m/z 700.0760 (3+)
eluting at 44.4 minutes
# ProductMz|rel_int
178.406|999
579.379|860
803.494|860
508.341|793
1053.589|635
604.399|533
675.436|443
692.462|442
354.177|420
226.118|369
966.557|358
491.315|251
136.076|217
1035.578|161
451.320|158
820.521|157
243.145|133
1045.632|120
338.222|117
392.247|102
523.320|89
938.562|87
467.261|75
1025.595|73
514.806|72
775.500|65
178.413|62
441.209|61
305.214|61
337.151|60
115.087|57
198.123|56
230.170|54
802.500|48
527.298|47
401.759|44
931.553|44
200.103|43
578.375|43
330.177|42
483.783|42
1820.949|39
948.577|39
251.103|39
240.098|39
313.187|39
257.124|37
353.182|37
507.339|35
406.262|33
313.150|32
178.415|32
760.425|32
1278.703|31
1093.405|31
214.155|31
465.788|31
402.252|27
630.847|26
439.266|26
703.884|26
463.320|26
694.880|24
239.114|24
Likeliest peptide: [TMTpro]-SVLAQYSPQQLAGK[TMTpro]
Estimated confidence: very high, 99%
Modified residues: a TMTpro tag on the N-terminus and a TMTpro tag on K14
Molecular formula: C82[13C]14H158N20[15N]4O27
Mass error: -0.8 ppm
Intensity explained: 79%
Cleavages seen: 13 of 13
Protein match: Hydroxymethylglutaryl-CoA synthase, cytoplasmic (HMGCS1, Q01581)
Residues: 355-368
Taxon: Homo sapiens
Assigned peaks: 451.320 -> y1; 508.341 -> y2; 579.379 -> y3; 692.462 -> y4; 820.521 -> y5; 948.577 -> y6; 1045.632 -> y7; 523.320 -> y7^2; 392.247 -> b1; 491.315 -> b2; 604.399 -> b3; 675.436 -> b4; 803.494 -> b5; 966.557 -> b6; 1053.589 -> b7; 1278.703 -> b9; 338.222 -> y4-17^2; 402.252 -> y5-17^2; 931.553 -> y6-17; 514.806 -> y7-17^2; 703.884 -> y10-17^2; 1035.578 -> b7-18; 463.320 -> a2; 775.500 -> a5; 938.562 -> a6; 1025.595 -> a7; 198.123 -> internal PQ-28; 200.103 -> internal AQ; 226.118 -> internal PQ; 251.103 -> internal YS; 257.124 -> internal QQ; 313.150 -> internal SPQ; 313.187 -> internal LAQ; 354.177 -> internal PQQ; 441.209 -> internal SPQQ; 467.261 -> internal PQQL; 136.076 -> imm(Y); 305.214 -> tag ion

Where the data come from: Source species: Homo sapiens. The peptides come from proteins digested with trypsin. Data were collected with HCD fragmentation on Orbitrap Fusion Lumos.